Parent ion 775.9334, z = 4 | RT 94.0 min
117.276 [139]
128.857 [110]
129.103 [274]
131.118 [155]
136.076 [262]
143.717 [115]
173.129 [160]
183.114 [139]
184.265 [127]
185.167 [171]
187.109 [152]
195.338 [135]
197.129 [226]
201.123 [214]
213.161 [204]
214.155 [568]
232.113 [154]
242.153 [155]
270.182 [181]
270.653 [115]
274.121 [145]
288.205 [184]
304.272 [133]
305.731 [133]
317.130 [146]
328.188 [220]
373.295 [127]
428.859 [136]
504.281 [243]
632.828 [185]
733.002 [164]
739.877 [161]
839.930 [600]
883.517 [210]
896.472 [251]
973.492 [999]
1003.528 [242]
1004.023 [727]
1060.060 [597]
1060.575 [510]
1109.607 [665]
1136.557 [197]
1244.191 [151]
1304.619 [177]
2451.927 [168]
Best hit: QILC(cam)VGLVVLDVISLVDKYPKEDSEIR - 99%
Monoisotopic mass: 3099.6890 Da
Precursor error: +5.0 ppm
Bond coverage: 13 of 26
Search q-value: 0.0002
Order taken from the database: Q1-I2, L3-V5, G6-V8, D11-V12, S14-L15, V16-D17, P20-D23, S24-E25, I26-R27
Explained peaks:
| m/z | ion |
|---|---|
| 136.076 | immonium Y |
| 173.129 | int(IS-CO) |
| 183.114 | int(IS-H2O) |
| 185.167 | int(LV-CO) |
| 201.123 | int(IS) |
| 213.161 | int(LV) |
| 214.155 | a2 |
| 242.153 | b2 |
| 270.182 | int(VGL) |
| 274.121 | int(LC(cam)) |
| 288.205 | y2 |
| 317.130 | int(C(cam)VG) |
| 328.188 | int(VLD) |
| 504.281 | y4 |
| 632.828 | y10^2+ |
| 739.877 | y12^2+ |
| 839.930 | y14^2+ |
| 883.517 | b8 |
| 896.472 | y15^2+ |
| 973.492 | y8 |
| 1003.528 | y17^2+ |
| 1060.060 | y18^2+ |
| 1109.607 | y19^2+ |
| 1136.557 | y9 |
| 1244.191 | y22^2+ |

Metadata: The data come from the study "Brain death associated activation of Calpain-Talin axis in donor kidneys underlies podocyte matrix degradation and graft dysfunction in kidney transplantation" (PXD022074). Organism: Homo sapiens. The sample: run type: fraction series; material: kidney cortex biopsy, pooled; fraction: gel slice 17. Protease for the digest: trypsin. The spectra were recorded on Q Exactive HF.